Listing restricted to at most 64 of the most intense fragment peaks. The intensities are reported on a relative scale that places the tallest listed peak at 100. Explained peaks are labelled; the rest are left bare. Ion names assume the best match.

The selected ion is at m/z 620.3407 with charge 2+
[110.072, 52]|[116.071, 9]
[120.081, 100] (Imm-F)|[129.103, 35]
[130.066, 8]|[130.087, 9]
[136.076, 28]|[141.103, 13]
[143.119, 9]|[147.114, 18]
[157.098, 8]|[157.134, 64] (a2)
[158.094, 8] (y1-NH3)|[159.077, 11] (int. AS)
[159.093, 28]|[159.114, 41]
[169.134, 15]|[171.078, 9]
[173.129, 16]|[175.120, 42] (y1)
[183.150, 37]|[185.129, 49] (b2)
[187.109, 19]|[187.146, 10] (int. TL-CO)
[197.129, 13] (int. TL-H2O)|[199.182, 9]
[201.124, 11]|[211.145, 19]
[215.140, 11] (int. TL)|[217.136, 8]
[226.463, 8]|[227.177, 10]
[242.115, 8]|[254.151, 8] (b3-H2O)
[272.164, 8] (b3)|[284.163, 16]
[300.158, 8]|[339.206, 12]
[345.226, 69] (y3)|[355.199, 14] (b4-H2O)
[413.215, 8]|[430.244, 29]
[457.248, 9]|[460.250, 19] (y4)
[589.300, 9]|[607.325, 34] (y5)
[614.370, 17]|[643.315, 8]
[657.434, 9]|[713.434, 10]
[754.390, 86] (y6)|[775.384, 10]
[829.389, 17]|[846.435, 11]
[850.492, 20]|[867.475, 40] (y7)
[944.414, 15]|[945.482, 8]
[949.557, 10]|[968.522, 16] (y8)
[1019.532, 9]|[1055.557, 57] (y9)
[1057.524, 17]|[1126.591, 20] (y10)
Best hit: LASTLFFDGIR
Confidence: possible, 50%
Alternatives: IASTLFFDGIR (possible, 50%)
I/L variants: identical fragment masses.
Measured neutral mass: 1238.667 Da

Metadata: Peptides were produced with trypsin as the protease. Ion dissociation was performed by HCD.